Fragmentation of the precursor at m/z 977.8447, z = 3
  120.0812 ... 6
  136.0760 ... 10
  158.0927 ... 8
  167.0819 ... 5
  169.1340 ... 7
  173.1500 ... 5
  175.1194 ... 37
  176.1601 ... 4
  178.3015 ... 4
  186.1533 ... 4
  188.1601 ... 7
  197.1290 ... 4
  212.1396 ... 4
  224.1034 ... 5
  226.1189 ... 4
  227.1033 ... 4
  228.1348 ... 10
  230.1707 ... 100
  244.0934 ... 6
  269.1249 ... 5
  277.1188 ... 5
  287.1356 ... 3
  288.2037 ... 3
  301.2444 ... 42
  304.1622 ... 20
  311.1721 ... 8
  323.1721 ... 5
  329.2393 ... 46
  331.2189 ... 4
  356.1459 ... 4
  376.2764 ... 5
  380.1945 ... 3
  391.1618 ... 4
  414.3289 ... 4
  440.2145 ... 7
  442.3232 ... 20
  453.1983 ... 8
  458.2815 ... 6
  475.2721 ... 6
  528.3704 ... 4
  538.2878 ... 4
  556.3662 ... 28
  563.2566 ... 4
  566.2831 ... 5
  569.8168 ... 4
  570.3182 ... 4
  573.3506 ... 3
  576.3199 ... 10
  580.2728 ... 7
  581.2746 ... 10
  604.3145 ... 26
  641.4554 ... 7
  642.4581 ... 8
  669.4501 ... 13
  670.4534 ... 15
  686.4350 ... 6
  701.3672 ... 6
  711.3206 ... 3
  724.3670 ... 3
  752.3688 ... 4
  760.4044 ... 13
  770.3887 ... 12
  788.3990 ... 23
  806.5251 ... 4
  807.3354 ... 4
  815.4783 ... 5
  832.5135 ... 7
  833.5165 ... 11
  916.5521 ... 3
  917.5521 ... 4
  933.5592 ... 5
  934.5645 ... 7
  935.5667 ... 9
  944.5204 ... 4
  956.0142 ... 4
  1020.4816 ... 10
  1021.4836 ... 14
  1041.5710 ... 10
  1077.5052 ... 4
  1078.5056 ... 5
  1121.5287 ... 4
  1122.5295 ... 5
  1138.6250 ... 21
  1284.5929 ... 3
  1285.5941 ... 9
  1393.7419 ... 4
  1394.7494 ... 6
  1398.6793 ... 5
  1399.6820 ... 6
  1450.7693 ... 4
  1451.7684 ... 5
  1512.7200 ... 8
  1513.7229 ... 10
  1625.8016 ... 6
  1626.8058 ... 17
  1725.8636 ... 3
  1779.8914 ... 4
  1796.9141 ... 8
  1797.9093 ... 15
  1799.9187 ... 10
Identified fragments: 175.12: y1 +R, 288.20: y2 +L, 573.35: y4 +WV, 686.44: y5 +I, 815.48: y6 +E, 944.52: y7 +E, 1041.57: y8 +P, 1138.63: y9 +P, 569.82: y9(2+), 1393.74: y12 +PSA, 1450.77: y13 +G, 331.22: b1 +[TMT6plex]-T, 475.27: b3 +GS, 604.31: b4 +E, 701.37: b5 +P, 788.40: b6 +S, 158.09: y1-NH3, 770.39: b6-H2O, 576.32: a4, 760.40: a6, 323.17: internal PPQ, 356.15: internal PEE, 380.19: internal PPQG, 453.20: internal PPEE, 566.28: internal PPEEI, 230.17: whole tag, 570.32: y9(2+) iso1, 1394.75: y12 iso1, 1451.77: y13 iso1
Top hit: [TMT6plex]-TGSEPSPPQGGGSLGPSAPPEEIWVLR
Reliability: very strong
Modifications: a TMT 6/10/11-plex tag on the N-terminus
Chemical formula: C127[13C]4H204N33[15N]O42
Intensity explained: 38%
Source protein: Caskin-1 (Caskin1, Q6P9K8)
Taxon: Mus musculus
Likely co-fragmented peptide: [TMT6plex]-VLNLYTPVNEFEER (2+, m/z 976.52): 304.16: y2, 442.32: b2, 556.37: b3, 580.27: y4, 669.45: b4, 832.51: b5, 933.56: b6

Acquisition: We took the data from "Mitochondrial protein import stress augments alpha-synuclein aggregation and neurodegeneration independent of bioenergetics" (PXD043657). The origin of the sample is Mus musculus. Sample conditions: material: spinal cord, Triton X-100 insoluble fraction; extract: 0.5% Triton X-100 insoluble fraction. The enzyme used for digestion was trypsin. Data were collected on Orbitrap Fusion Lumos.